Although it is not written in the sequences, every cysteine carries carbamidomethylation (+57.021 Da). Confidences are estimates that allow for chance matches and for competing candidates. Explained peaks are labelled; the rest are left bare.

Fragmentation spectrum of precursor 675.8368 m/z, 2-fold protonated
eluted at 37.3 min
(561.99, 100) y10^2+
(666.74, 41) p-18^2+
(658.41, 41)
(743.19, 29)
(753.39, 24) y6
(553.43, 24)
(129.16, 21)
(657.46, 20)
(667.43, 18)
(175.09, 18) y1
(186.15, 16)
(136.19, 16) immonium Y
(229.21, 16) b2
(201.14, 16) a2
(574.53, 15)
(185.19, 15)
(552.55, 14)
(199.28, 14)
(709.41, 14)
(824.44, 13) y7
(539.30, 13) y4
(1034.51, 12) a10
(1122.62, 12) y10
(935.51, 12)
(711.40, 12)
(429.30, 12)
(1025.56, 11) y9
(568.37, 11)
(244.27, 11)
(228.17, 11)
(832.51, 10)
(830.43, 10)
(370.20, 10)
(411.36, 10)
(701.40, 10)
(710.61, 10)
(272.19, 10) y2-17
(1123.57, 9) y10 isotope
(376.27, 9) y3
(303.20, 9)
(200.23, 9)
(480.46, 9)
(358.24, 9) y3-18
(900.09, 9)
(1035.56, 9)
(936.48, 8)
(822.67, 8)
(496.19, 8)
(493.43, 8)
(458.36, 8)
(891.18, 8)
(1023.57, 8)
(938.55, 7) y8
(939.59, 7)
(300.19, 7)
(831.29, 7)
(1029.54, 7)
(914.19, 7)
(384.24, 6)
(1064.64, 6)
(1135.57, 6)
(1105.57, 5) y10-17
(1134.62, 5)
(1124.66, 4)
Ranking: {"LDPSNATLYSNR": "99%"}
Mods: none
Molecular formula: C57H91N17O21
Calculated monoisotopic mass: 1349.6575 Da
Precursor mass error: +1.1 ppm
Matched intensity: 39%
Residues the ladder does not order: L1-D2, T7-L8, S10-N11

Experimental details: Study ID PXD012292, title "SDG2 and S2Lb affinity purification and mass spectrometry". Source species: Arabidopsis thaliana. Conditions of this sample: material: seedlings; time: 10 days old. Proteins were subjected to digestion with trypsin. Spectra were acquired on Orbitrap Fusion. Low-resolution MS/MS; allow 0.5 m/z on fragment masses.